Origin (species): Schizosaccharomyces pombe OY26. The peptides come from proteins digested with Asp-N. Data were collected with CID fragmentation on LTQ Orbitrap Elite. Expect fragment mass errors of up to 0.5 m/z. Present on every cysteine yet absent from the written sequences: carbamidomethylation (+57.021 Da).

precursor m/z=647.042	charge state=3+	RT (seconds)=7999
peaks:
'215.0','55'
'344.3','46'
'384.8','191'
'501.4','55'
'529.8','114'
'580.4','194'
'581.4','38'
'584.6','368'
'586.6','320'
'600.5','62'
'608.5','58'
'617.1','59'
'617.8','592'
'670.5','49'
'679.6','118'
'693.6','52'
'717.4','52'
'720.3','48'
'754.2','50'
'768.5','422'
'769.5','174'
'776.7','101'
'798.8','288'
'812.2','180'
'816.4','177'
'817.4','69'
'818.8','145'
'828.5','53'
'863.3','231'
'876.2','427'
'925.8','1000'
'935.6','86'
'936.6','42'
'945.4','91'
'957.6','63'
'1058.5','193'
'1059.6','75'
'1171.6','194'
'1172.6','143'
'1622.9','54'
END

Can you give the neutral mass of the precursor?
First m/z − 1.00728, then × 3: 1938.104 Da.

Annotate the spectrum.
501.4 = y5, 600.5 = y6, 768.5 = y8, 384.8 = y8++, 798.8 = y15++, 863.3 = y16++, 215.0 = b2, 344.3 = b3, 717.4 = b6, 816.4 = b7, 945.4 = b8, 1058.5 = b9, 529.8 = b9++, 1171.6 = b10, 586.6 = b10++, 670.5 = b12++, 776.7 = b14++, 1622.9 = b15, 812.2 = b15++, 876.2 = b16++, 925.8 = b17++, 769.5 = y8 isotope, 817.4 = b7 isotope, 1059.6 = b9 isotope, 1172.6 = b10 isotope

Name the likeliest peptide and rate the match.
1. DVEPYLVELLPAVIAKVA (prob. 0.99)

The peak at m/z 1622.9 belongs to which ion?
m/z 1622.9: b15, the first 15 residues (DVEPYLVELLPAVIA), charge 1+.

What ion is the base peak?
m/z 925.8 is b17++: the first 17 residues (DVEPYLVELLPAVIAKV), charge 2+.